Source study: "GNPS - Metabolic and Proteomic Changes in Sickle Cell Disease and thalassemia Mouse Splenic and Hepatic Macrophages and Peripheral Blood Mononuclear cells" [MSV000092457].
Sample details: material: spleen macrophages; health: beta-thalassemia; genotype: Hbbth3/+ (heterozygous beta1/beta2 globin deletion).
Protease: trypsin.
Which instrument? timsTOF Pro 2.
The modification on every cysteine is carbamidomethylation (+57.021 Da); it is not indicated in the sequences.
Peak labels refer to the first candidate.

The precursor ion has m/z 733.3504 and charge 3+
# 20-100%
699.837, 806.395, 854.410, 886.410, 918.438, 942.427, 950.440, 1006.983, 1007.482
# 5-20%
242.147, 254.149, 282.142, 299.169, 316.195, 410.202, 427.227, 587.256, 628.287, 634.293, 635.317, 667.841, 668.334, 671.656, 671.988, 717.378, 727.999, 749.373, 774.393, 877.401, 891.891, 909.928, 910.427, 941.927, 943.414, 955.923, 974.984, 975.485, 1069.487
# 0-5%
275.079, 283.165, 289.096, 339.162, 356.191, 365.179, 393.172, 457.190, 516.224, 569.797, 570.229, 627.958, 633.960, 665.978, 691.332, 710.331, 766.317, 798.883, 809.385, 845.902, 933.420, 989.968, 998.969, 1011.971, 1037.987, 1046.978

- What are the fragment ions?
  internal LQ at 242.147, internal CN at 275.079, b_3-NH3 at 282.142, y_4²⁺ at 283.165, internal QC at 289.096, b_3 at 299.169, internal NLQ at 356.191, b_4-NH3 at 410.202, b_4 at 427.227, internal NLQC at 516.224, y_9²⁺ at 569.797, b_5-NH3 at 570.229, b_5 at 587.256, y_15³⁺ at 633.960, y_10²⁺ at 635.317, y_11-CH4SO²⁺ at 667.841, y_16³⁺ at 671.656, y_16³⁺ 13C at 671.988, y_11-NH3²⁺ at 691.332, y_11²⁺ at 699.837, y_12-CH4SO²⁺ at 717.378, y_12²⁺ at 749.373, y_13-CH4SO²⁺ at 774.393, y_13²⁺ at 806.395, y_6-NH3 at 809.385, y_14-CH4SO²⁺ at 854.410, y_14-H2O²⁺ at 877.401, y_14²⁺ at 886.410, y_15-CH4SO²⁺ at 918.438, y_15-NH3²⁺ at 941.927, y_15-NH3²⁺ 13C at 942.427, y_15²⁺ at 950.440, y_16-CH4SO²⁺ at 974.984, y_16-CH4SO²⁺ 13C at 975.485, y_16²⁺ at 1006.983, y_16²⁺ 13C at 1007.482

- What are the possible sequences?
  ANLQCNVEMQAINM[Oxidation]HRPR (very likely, 95%)